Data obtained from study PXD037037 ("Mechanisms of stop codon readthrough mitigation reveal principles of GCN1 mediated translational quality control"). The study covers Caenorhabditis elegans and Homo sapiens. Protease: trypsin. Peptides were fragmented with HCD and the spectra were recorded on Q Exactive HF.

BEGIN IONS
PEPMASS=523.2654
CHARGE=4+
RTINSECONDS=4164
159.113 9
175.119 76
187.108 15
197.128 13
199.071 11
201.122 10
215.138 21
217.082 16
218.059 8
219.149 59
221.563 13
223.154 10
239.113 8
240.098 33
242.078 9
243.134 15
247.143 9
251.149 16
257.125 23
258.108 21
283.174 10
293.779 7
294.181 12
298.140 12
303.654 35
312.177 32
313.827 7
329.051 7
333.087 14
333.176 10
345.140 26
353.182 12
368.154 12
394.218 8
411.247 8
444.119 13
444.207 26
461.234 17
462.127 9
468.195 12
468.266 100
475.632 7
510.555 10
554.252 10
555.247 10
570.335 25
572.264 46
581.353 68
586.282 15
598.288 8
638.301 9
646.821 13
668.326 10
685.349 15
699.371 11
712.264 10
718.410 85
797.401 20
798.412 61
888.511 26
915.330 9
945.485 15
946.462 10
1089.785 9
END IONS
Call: VSEQQLLEDC(+57.02)GIHLGVHR
Certainty: firm
Modified residues: carbamidomethylation on C10
Calculated mass: 2089.0375 Da
Error: -2.4 ppm
Protein: NAD(+) hydrolase SARM1 (SARM1, Q6SZW1)
Species: Homo sapiens
Observed mass: 2089.032 Da
Order not fixed by the main ion series: V1-S2, E3-Q4, L7-C10, G11-I12
Peak identities: 468.266 [y4] | 718.410 [y6] | 175.119 [y1] | 581.353 [y5] | 572.264 [b5] | 240.098 [int EQ-18] | 312.177 [y2] | 345.140 [int SEQ] | 444.207 [b4] | 888.511 [y8] | 257.125 [int QQ] | 258.108 [int EQ] | 215.138 [int LE-28] | 251.149 [int IH] | 217.082 [int SE] | 243.134 [int LE] | 685.349 [b6] | 187.108 [b2] | 333.087 [int DC(+57.02)G] | 298.140 [b3-18] | 199.071 [int SE-18] | 555.247 [b5-17] | 223.154 [int IH-28] | 668.326 [b6-17] | 554.252 [b5-18] | 159.113 [a2] | 462.127 [int EDC(+57.02)G] | 638.301 [y11-17(2+)] | 411.247 [y3] | 218.059 [int C(+57.02)G] | 394.218 [y3-17]